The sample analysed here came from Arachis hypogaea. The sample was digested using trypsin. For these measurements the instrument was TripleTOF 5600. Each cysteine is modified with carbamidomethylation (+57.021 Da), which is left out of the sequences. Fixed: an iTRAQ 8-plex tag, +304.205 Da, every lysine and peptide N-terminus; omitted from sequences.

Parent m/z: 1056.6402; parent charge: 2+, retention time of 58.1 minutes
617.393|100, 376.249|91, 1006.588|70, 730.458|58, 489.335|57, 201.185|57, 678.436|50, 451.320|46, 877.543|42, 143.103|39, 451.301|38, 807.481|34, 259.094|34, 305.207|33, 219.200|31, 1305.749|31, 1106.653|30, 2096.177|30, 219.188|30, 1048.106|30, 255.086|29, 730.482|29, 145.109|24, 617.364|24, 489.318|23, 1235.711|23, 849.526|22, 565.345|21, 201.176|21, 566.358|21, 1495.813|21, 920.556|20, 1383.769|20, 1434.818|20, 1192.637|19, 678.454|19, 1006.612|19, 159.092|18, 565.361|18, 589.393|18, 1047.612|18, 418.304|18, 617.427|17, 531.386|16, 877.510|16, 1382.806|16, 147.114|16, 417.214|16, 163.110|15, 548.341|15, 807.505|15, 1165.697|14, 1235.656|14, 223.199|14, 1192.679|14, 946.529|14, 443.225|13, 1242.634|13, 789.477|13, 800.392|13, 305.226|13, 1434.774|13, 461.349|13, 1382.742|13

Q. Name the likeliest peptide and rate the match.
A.
- ALQLFEWLELNK (prob. 99%)

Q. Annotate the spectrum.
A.
y1 451.320
y2 565.361
y3 678.454
y4 807.481
y5 920.556
y6 1106.653
y7 1235.711
y8 1382.742
b1 376.249
b2 489.335
b3 617.393
b4 730.482
b5 877.543
b6 1006.588
b7 1192.679
b8 1305.749
b9 1434.774
y2-NH3 548.341
y4-H2O 789.477
a3 589.393
parent-H2O++ 1047.612
parent-NH3++ 1048.106
immonium W 159.092

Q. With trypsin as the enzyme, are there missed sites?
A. No.

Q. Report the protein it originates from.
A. Pentacotripeptide-repeat region of PRORP domain-containing protein (Ahy_A02g007817, A0A445EDI2), residues 356 to 367; the same sequence is also encoded elsewhere (other genes: 1).